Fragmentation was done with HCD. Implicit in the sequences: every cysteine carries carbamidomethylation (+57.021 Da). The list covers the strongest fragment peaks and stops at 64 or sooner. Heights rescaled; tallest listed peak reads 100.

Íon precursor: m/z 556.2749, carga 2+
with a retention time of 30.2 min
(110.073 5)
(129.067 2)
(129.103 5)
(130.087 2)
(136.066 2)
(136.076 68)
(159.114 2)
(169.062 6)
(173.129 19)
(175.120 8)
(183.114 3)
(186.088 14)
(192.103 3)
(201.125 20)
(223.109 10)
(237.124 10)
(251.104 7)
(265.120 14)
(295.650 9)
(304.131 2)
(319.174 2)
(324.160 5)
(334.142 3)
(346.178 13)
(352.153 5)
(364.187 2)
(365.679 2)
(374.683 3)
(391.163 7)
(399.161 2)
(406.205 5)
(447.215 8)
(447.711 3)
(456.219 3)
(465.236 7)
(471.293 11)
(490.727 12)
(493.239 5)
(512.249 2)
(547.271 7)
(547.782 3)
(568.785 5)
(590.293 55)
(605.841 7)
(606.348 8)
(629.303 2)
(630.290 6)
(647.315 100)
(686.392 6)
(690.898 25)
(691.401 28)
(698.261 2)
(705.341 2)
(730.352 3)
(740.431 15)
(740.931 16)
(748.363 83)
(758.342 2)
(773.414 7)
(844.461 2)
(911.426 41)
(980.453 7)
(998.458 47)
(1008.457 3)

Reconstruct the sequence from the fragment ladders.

Precursor m/z 556.2749 at 2+ works out to 1110.535 Da neutral mass.

y series, C-terminal end first, starting from the mass of water plus a proton (19.018):
y1 175.120: +156.102 = R
y3 319.174: +144.054 = maybe G + S; order not shown
y4 406.205: +87.031 = S
y5 493.239: +87.034 = S
y6 590.293: +97.054 = P
y7 647.315: +57.022 = G
y8 748.363: +101.048 = T
y9 911.426: +163.063 = Y
y10 998.458: +87.032 = S
Taking the last y ion from MH+ leaves 113.08 = L/I

b series from the N-terminal end, starting value H+ (1.007):
b2 201.125: +200.118 = maybe L/I + S, or T + V; order not shown
b3 364.187: +163.062 = Y
b4 465.236: +101.049 = T

Result: LSYTGPSS[gap 144.054]R, incomplete where a mass is shown. Mass does not tell L from I, so L stands for either.

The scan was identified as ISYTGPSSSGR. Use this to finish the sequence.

- SG: calculated 144.053, observed 144.054
Whole peptide: calculated 1110.531 Da, measured 1110.535.

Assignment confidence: 99%
Peak annotations:
647.315,y7
748.363,y8
136.076,immonium Y
590.293,y6
998.458,y10
911.426,y9
201.125,b2
173.129,a2
265.120,int. YT
346.178,b3-H2O
490.727,y10-H2O²⁺
237.124,int. YT-CO
223.109,int. SY-CO
295.650,y6²⁺
175.120,y1
251.104,int. SY
465.236,b4
547.271,p-H2O²⁺
980.453,y10-H2O
630.290,y7-NH3
493.239,y5
352.153,int. SYT
324.160,y7²⁺
406.205,y4
374.683,y8²⁺
183.114,b2-H2O
456.219,y9²⁺
730.352,y8-H2O
334.142,int. SYT-H2O
319.174,y3
629.303,y7-H2O
364.187,b3
365.679,y8-H2O²⁺